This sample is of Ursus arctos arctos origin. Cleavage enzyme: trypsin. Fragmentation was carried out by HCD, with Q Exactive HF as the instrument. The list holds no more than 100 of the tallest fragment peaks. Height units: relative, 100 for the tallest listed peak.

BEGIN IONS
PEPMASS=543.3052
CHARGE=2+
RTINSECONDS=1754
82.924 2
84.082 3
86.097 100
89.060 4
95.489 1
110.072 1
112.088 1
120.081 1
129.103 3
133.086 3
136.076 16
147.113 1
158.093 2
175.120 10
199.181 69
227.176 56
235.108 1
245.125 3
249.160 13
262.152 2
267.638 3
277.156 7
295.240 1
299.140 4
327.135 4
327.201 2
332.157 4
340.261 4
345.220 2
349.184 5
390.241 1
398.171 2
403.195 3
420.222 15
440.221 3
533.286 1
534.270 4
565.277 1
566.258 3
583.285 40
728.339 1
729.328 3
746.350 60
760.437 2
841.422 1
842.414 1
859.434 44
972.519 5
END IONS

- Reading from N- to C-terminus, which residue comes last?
  It is arginine (R).

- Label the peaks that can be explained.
  175.12 y1 +R, 262.15 y2 +S, 349.18 y3 +S, 420.22 y4 +A, 583.29 y5 +Y, 746.35 y6 +Y, 859.43 y7 +I, 972.52 y8 +L, 227.18 b2 +LL, 340.26 b3 +I, 158.09 y1-NH3, 245.13 y2-NH3, 332.16 y3-NH3, 403.20 y4-NH3, 565.28 y5-H2O, 566.26 y5-NH3, 728.34 y6-H2O, 729.33 y6-NH3, 841.42 y7-H2O, 842.41 y7-NH3, 199.18 a2, 235.11 internal YA, 249.16 internal IY-CO, 277.16 internal IY, 299.14 internal YY-CO, 327.14 internal YY, 390.24 internal LIY, 398.17 internal YYA, 440.22 internal IYY, 86.10 imm L/I, 112.09 imm R-NH3, 136.08 imm Y

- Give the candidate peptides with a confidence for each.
  LLIYYASSR
Est. probability: 0.99

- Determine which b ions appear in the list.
  b2 and b3.